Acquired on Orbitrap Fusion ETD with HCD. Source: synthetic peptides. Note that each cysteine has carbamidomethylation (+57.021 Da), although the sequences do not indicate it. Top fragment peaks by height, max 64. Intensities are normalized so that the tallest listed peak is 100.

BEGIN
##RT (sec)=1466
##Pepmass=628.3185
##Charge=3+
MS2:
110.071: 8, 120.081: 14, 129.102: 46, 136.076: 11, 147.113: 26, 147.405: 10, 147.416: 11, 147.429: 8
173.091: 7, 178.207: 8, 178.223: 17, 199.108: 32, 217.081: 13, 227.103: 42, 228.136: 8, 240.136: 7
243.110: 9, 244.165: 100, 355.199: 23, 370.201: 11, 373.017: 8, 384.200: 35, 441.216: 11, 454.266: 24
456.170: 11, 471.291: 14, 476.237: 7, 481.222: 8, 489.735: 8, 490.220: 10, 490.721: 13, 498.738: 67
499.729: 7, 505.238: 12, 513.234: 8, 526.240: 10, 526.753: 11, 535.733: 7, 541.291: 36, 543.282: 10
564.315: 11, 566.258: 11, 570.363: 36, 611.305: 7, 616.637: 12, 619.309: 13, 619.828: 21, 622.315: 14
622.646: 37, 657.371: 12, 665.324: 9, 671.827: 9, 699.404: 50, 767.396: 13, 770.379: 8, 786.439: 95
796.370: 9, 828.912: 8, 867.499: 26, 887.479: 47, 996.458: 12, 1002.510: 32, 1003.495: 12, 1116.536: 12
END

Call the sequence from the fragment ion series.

Charge 3+ and m/z 628.3185 put the neutral mass of the precursor at 1881.934 Da.

y fragments, read from the C-terminus, starting with one water and one proton (19.018):
y1 147.113: +128.095 = K
y2 244.165: +97.052 = P
y4 471.291: +227.126 = possibly A + R, or L/I + N, or Q + V (order not shown)
y5 570.363: +99.072 = V
y6 699.404: +129.041 = E
y7 786.439: +87.035 = S
y8 887.479: +101.040 = T
y9 1002.510: +115.031 = D
y10 1116.536: +114.026 = N
The last y ion falls 766.40 short of MH+, which corresponds to a gap that this step does not resolve

Reading the b ions from the N-terminus, with a proton (1.007) as the start:
b2 227.103: +226.096 = possibly E + P (order not shown)
b3 355.199: +128.096 = K
b4 454.266: +99.067 = V
b5 541.291: +87.025 = S
b7 767.396: +226.105 = possibly E + P (order not shown)
b9 996.458: +229.062 = possibly D + N (order not shown)

These steps get as far as [226.096 Da]KVS[226.105 Da]NDTSEV[227.126 Da]PK, leaving the gaps open.

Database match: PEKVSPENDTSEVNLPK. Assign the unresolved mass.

226.096: PE, 226.095 by calculation
226.105: PE, 226.095 by calculation
227.126: NL, 227.127 by calculation
The peptide's calculated mass is 1881.932 Da.

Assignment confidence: secure, 99%
Fragment ions: 147.113 y1, 244.165 y2, 471.291 y4, 570.363 y5, 699.404 y6, 786.439 y7, 887.479 y8, 1002.510 y9, 1116.536 y10, 671.827 y12++, 828.912 y15++, 227.103 b2, 355.199 b3, 454.266 b4, 541.291 b5, 767.396 b7, 384.200 b7++, 441.216 b8++, 996.458 b9, 498.738 b9++, 129.102 y1-H2O, 489.735 b9-H2O++, 490.220 b9-NH3++, 199.108 a2, 622.315 prec-H2O+++, 622.646 prec-NH3+++, 217.081 internal DT, 228.136 internal NL, 456.170 internal PEND